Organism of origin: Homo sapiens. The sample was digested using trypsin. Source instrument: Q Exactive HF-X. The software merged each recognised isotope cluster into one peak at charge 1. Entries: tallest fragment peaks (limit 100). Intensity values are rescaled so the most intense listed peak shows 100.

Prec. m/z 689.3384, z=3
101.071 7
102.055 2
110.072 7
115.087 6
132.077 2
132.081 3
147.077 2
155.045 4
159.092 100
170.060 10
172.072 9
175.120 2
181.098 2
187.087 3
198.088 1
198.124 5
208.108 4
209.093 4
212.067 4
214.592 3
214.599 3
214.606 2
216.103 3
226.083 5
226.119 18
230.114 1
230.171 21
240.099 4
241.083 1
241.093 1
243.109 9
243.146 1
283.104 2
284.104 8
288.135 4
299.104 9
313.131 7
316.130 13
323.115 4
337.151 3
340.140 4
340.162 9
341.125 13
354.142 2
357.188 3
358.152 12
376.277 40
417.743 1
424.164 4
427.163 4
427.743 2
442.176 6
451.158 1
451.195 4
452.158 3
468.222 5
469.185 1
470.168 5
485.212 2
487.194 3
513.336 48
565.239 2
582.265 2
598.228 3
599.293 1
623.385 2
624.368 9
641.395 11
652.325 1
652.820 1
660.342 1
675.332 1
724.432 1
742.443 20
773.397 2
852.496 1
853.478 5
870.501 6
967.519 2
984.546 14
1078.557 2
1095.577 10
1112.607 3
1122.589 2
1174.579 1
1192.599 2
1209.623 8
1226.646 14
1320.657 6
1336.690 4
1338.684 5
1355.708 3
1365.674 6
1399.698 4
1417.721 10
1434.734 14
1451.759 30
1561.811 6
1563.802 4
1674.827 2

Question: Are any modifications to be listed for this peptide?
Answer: Yes. To be listed: a TMT 6/10/11-plex tag on K15.

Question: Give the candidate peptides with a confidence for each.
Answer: GNWEQPQNQNQTQHK[TMT6plex]
Estimated confidence: 99%
Lower-ranked matches: nothing close

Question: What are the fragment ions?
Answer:
376.277	y1
513.336	y2
641.395	y3
742.443	y4
870.501	y5
984.546	y6
1112.607	y7
1226.646	y8
1451.759	y10
172.072	b2
358.152	b3
487.194	b4
623.385	y3-18
624.368	y3-17
724.432	y4-18
852.496	y5-18
853.478	y5-17
967.519	y6-17
1095.577	y7-17
1209.623	y8-17
1336.690	y9-18
1434.734	y10-17
1561.811	y11-18
155.045	b2-17
340.140	b3-18
341.125	b3-17
469.185	b4-18
470.168	b4-17
598.228	b5-17
198.124	internal-QP-28
226.119	internal-QP
230.114	internal-QT
243.109	internal-QN
288.135	internal-WE-28
316.130	internal-WE
340.162	internal-PQN
468.222	internal-QPQN
485.212	internal-QNQN
582.265	internal-PQNQN
101.071	Q immonium
102.055	E immonium
110.072	H immonium
159.092	W immonium
230.171	whole tag

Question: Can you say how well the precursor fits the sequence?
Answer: The theoretical value, m/z 689.3382, yields a relative error of +0.3 ppm.

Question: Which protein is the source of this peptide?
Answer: Ubiquitin-associated protein 2-like (UBAP2L, Q14157), residues 12 to 26.

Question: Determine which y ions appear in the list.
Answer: y1, y2, y3, y4, y5, y6, y7, y8 and y10.

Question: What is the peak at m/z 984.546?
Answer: The annotation at m/z 984.546 is y6, which stands for the last 6 residues (NQTQHK), charge 1+.